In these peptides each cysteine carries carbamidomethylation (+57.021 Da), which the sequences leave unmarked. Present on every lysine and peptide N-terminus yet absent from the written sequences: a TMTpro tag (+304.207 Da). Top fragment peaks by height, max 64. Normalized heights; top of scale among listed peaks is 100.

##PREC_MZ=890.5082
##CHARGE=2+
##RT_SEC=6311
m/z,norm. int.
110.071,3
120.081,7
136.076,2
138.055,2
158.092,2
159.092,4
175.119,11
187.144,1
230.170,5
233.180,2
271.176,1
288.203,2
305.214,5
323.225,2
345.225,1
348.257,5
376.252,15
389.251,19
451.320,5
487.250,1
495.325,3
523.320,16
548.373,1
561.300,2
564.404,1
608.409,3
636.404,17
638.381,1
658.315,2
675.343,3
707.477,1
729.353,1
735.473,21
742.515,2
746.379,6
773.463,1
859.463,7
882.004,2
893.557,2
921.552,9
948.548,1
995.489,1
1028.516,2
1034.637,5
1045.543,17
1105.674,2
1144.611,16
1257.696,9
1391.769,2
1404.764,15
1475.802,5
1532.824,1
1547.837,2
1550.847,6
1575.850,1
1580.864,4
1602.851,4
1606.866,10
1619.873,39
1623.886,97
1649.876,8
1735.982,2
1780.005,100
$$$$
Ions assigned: 175.12 = y1, 288.20 = y2, 389.25 = y3, 561.30 = y5, 675.34 = y6, 746.38 = y7, 859.46 = y8, 1045.54 = y9, 1144.61 = y10, 1257.70 = y11, 1404.76 = y12, 376.25 = b1, 523.32 = b2, 636.40 = b3, 735.47 = b4, 921.55 = b5, 1034.64 = b6, 1105.67 = b7, 1391.77 = b10, 158.09 = y1-NH3, 271.18 = y2-NH3, 487.25 = y4-NH3, 658.32 = y6-NH3, 729.35 = y7-NH3, 1028.52 = y9-NH3, 348.26 = a1, 495.33 = a2, 608.41 = a3, 707.48 = a4, 893.56 = a5, 1780.01 = precursor, 120.08 = Imm-F, 159.09 = Imm-W, 305.21 = tag ion
Proposed peptide: AFIVWLANGDTLR [firm, 99%]
Mods: only the fixed ones; Chemical formula: C77[13C]7H131N19[15N]2O21; Calculated monoisotopic mass: 1779.0004 Da; Cleavages seen: 11 of 12; From protein: Transducin beta-like protein 2 (Tbl2, A6J0E6); Species: Rattus norvegicus; Precursor neutral mass: 1779.002 Da; Order not shown by the fragments: G9-D10

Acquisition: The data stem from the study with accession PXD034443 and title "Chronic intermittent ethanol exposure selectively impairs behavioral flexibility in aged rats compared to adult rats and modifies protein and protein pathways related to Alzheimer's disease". Sample source (organism): Rattus norvegicus. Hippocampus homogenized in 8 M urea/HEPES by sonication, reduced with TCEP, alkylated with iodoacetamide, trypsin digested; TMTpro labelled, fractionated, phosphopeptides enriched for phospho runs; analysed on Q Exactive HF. Conditions of this sample: material: hippocampus; time: young adult (8 weeks old at start); tmt mix: ethanol gavage and water gavage rats; fraction: 1. Digestion was done with trypsin. Spectra were acquired on Q Exactive HF.